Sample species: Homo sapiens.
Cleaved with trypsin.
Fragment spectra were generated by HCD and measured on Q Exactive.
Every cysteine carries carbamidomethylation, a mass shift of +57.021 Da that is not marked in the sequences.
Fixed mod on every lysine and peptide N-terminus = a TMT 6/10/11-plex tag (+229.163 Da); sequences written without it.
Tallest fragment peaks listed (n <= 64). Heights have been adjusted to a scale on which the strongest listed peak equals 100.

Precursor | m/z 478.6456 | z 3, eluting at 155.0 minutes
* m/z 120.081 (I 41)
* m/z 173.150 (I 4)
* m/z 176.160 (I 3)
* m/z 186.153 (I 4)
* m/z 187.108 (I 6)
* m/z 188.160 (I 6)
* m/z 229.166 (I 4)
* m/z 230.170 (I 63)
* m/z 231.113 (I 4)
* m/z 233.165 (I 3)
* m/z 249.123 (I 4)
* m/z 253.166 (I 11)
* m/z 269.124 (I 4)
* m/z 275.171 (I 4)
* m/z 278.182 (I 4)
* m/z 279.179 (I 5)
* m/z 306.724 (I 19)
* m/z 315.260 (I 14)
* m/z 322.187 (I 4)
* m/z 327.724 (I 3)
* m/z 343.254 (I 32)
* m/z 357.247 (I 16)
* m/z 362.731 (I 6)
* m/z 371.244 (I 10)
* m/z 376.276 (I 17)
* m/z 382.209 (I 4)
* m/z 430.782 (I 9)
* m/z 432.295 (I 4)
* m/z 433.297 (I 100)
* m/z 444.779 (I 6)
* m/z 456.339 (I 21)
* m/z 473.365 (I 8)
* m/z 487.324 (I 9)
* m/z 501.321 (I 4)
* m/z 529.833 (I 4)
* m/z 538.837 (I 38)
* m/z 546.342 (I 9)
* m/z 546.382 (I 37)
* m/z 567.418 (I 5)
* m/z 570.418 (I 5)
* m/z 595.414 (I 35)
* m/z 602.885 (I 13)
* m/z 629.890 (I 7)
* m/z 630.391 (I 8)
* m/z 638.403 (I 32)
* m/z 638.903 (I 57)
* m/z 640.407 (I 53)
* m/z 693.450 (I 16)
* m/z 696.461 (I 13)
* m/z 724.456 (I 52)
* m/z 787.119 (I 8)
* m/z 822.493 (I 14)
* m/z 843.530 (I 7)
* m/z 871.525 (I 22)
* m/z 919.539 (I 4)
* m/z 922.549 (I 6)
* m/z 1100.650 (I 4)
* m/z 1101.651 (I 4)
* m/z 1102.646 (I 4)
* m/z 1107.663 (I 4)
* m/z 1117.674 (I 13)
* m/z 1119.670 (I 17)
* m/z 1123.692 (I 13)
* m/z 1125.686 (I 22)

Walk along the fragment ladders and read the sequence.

The uncharged mass of the precursor at m/z 478.6456 (3+) is 1432.915 Da.

y series, C-terminal end first, starting from the mass of water plus a proton (19.018):
y1 376.276: +357.258 = K(+229.16)
y2 433.297: +57.021 = G
y3 546.382: +113.085 = L/I
y4 693.450: +147.068 = F
y5 822.493: +129.043 = E
Beyond the last y ion, up to the whole peptide (MH+): 611.43 = a gap of unknown composition

Start at 1.007 (a proton) and follow the b series from the N-terminus:
b1 343.254: +342.247 = L/I with the terminal +229.16
b2 456.339: +113.085 = L/I

Across the two ladders, b 456.339 to the complement of y 822.493: 156.10 = R

Match: ILREFLGK, calculated mass 1432.917 Da. Note that the steps do not separate L from I.

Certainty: very strong
What each peak is: {"y1": 376.28, "y2": 433.30, "y3": 546.38, "y4": 693.45, "y5": 822.49, "y7^2": 546.34, "b1": 343.25, "b2": 456.34, "b3^2": 306.72, "b4^2": 371.24, "b5^2": 444.78, "b6^2": 501.32, "b7^2": 529.83, "b3-NH3": 595.41, "b4-NH3": 724.46, "b4-NH3^2": 362.73, "b5-NH3": 871.53, "a1": 315.26, "immonium F": 120.08, "tag ion": 230.17}